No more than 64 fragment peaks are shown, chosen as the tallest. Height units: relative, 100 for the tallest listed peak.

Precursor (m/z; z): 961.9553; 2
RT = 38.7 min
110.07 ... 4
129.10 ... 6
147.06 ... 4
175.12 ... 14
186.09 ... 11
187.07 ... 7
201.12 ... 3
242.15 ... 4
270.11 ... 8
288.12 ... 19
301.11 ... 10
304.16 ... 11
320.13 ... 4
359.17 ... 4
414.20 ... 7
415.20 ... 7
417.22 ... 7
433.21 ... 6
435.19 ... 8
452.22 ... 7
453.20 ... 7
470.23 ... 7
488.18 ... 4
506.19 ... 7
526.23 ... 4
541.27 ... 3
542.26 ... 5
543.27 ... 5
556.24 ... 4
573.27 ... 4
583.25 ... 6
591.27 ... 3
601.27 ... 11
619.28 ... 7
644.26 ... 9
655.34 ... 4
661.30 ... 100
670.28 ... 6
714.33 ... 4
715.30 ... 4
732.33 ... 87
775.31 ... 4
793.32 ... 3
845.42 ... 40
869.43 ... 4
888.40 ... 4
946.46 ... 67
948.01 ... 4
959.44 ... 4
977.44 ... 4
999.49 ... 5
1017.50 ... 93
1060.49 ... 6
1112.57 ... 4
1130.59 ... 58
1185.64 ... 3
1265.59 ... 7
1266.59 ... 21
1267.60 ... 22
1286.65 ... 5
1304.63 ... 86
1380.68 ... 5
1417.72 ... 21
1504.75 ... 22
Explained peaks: 175.12 (y1) | 304.16 (y2) | 433.21 (y3) | 661.30 (y5) | 732.33 (y6) | 845.42 (y7) | 946.46 (y8) | 1017.50 (y9) | 1130.59 (y10) | 1304.63 (y11) | 1417.72 (y12) | 1504.75 (y13) | 187.07 (b2) | 288.12 (b3) | 506.19 (b5) | 619.28 (b6) | 793.32 (b7) | 977.44 (b9) | 714.33 (y6-H2O) | 715.30 (y6-NH3) | 999.49 (y9-H2O) | 1112.57 (y10-H2O) | 270.11 (b3-H2O) | 488.18 (b5-H2O) | 601.27 (b6-H2O) | 775.31 (b7-H2O) | 888.40 (b8-H2O) | 959.44 (b9-H2O) | 1060.49 (b10-H2O) | 201.12 (int(SL)) | 320.13 (int(TMS)) | 359.17 (int(C[Propionamide]LA))
Peptide: GETMSLC[Propionamide]LATLAPMEER
Match confidence: 90%
Modified residues: propionamide on C7
Formula: C79H135N21O28S3
Mass error: +0.7 ppm
Bond coverage: 14 of 16
Protein match: Polyribonucleotide nucleotidyltransferase (pnp, B2UNA9)
Position in protein: 346-362
Taxon: Akkermansia muciniphila
Neutral mass: 1921.896 Da

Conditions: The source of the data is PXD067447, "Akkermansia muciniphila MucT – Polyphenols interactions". Organism(s): Akkermansia muciniphila ATCC BAA-835. Experimental condition: strain: MucT (ATCC BAA-835); material: cells; medium: basal medium; treatment: vehicle control; time: 12 h. Proteolytic enzyme: trypsin. MS/MS on Orbitrap Exploris 480, fragmentation by HCD.